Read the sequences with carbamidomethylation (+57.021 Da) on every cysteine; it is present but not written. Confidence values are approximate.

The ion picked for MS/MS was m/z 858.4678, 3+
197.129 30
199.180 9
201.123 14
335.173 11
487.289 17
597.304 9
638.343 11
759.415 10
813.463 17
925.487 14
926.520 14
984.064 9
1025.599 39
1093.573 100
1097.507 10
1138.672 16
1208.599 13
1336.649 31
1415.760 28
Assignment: SKGITPGIATVLVGADPASQLYVGMK
Confidence: 0.90
Could also be: -
Modifications: none | Calculated monoisotopic mass: 2572.3935 Da | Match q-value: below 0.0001 | Neutral mass: 2572.382 Da | Stretches of unproven order: S1-T5, P6-T10, G14-A15, P17-A18, S19-L21, Y22-V23, G24-K26
Ion assignments:
197.129 30 none
199.180 9 none
201.123 14 internal-TV
335.173 11 y3
487.289 17 b5
597.304 9 y5
638.343 11 none
759.415 10 none
813.463 17 none
925.487 14 y8
926.520 14 b10
984.064 9 none
1025.599 39 b11
1093.573 100 y10
1097.507 10 none
1138.672 16 b12
1208.599 13 y11
1336.649 31 y13
1415.760 28 none

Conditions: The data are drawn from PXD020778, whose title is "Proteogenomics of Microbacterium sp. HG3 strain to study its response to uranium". Organism(s): Microbacterium sp. Experimental condition: strain: HG3. Peptides were generated by digestion with trypsin. Instrument of acquisition: Q Exactive HF.